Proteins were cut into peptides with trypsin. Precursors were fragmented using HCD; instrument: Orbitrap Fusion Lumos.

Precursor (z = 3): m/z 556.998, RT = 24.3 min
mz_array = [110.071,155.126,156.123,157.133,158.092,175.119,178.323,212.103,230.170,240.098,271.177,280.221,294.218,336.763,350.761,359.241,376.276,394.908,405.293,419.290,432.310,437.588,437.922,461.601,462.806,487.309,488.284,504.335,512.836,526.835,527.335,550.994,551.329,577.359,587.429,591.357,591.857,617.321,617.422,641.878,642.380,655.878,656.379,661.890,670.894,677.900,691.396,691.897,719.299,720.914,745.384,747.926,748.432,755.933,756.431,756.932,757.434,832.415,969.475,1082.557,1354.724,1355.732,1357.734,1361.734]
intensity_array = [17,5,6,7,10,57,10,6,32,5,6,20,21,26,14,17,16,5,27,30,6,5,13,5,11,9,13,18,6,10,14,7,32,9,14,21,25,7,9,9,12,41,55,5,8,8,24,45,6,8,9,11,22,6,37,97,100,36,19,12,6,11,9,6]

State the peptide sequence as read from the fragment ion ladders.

A neutral mass of 1667.972 Da follows from the precursor at m/z 556.998 with charge 3+.

y-ion ladder, read starting at the C-terminus, from H2O plus a proton (19.018):
y1 175.119: +156.101 = R
y3 359.241: +184.122 = a gap that could be A + L/I
y4 488.284: +129.043 = E
y5 617.321: +129.037 = E
y6 745.384: +128.063 = Q
y7 832.415: +87.031 = S
y8 969.475: +137.060 = H
y9 1082.557: +113.082 = L/I
Difference between MH+ and the last y ion: 586.42 = K(+229.16) with the terminal +229.16

Combined: (tmt)-K(tmt)LHSQEE{184.122}R. These steps give only the mass of each gap. Mass does not tell L from I, so L stands for either.

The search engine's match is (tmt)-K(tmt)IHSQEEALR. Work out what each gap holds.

Gap 184.122 -> AL (184.121)
Its calculated mass is 1667.972 Da, and the precursor gives 1667.972.

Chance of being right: 99%
Explained peaks:
ion	m/z
imm(H)	110.071
y1-NH3	158.092
y1	175.119
tag ion	230.170
y2-NH3	271.177
b1++	294.218
b2++	350.761
y3	359.241
b3++	419.290
b4++	462.806
y4	488.284
b5++	526.835
b5++ 13C	527.335
prec-H2O+++	550.994
prec-NH3+++	551.329
b1	587.429
b6++	591.357
b6++ 13C	591.857
y5	617.321
b7++	655.878
b7++ 13C	656.379
b8++	691.396
y6	745.384
y7	832.415
y8	969.475
y9	1082.557